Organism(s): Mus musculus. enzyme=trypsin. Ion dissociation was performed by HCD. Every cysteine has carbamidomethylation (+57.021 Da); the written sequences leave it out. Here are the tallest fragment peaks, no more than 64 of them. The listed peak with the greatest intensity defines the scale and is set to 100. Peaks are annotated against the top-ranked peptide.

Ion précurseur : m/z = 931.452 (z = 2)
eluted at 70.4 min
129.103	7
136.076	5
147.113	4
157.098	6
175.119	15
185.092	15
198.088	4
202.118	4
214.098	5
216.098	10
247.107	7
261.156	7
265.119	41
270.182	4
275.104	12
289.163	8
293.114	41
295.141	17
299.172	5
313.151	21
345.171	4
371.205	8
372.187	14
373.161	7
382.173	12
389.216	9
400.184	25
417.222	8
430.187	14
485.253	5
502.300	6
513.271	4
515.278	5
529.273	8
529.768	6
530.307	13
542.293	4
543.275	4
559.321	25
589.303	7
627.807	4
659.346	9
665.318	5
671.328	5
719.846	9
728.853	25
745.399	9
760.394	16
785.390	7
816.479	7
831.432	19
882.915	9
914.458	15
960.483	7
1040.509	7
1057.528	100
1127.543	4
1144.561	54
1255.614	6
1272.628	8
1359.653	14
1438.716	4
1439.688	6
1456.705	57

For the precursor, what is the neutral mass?
1860.889 Da, which is the difference m/z − 1.00728 multiplied by 2.

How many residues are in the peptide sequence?
16 residues in total.

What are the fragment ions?
175.119: y1, 289.163: y2, 417.222: y3, 530.307: y4, 659.346: y5, 760.394: y6, 831.432: y7, 960.483: y8, 1057.528: y9, 529.273: y9^2, 1144.561: y10, 1272.628: y11, 1359.653: y12, 1456.705: y13, 728.853: y13^2, 785.390: y14^2, 293.114: b2, 513.271: y4-NH3, 1040.509: y9-NH3, 1127.543: y10-NH3, 1255.614: y11-NH3, 627.807: y11-H2O^2, 671.328: y12-H2O^2, 1438.716: y13-H2O, 1439.688: y13-NH3, 719.846: y13-H2O^2, 275.104: b2-H2O, 265.119: a2, 157.098: internal PS-CO, 185.092: internal PS, 198.088: internal SQ-H2O, 216.098: internal SQ, 295.141: internal PSQ-H2O, 313.151: internal PSQ, 400.184: internal PSQS, 136.076: Y immonium

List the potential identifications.
- EYLPSQSPEATELQNR (99%)

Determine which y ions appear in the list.
y1, y2, y3, y4, y5, y6, y7, y8, y9, y10, y11, y12, y13 and y14.